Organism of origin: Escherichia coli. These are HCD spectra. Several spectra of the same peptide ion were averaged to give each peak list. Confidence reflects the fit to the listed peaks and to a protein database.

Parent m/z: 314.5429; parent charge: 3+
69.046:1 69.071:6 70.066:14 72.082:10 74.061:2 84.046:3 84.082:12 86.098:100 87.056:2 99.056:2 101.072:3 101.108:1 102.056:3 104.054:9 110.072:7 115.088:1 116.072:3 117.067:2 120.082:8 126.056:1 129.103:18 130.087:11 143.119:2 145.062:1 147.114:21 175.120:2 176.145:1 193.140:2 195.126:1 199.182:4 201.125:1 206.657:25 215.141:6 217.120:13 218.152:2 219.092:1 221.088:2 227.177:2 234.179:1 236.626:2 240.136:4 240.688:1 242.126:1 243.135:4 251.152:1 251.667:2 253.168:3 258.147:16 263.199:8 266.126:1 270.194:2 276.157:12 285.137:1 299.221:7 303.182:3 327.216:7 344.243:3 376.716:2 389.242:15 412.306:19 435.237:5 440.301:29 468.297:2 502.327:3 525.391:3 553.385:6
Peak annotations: y1 (147.114), y1^2+ (74.061), y2 (276.157), y3 (389.242), y3^2+ (195.126), y4 (502.327), y4^2+ (251.667), b2 (270.194), b3 (327.216), b4 (440.301), b5 (553.385), y1-H2O (129.103), y1-NH3 (130.087), y2-H2O (258.147), b2-NH3 (253.168), a3 (299.221), a4 (412.306), a5 (525.391), int(II-CO) (199.182), int(IE-CO) (215.141), int(II) (227.177), int(IE) (243.135), Imm-E-H2O (84.046), Imm-K-NH3 (84.082), Imm-L/I (86.098), Imm-K (101.108), Imm-E (102.056)
Leading candidate: LRGIIIEK
Probability: 0.99
Formula: C43H80N12O11; Calculated mass: 940.6070 Da; Matched intensity: 66%; Bond coverage: 6 of 7; Source protein: Holliday junction branch migration complex subunit RuvA (ruvA, P0A809); Species: Escherichia coli; Stretches of unproven order: L1-R2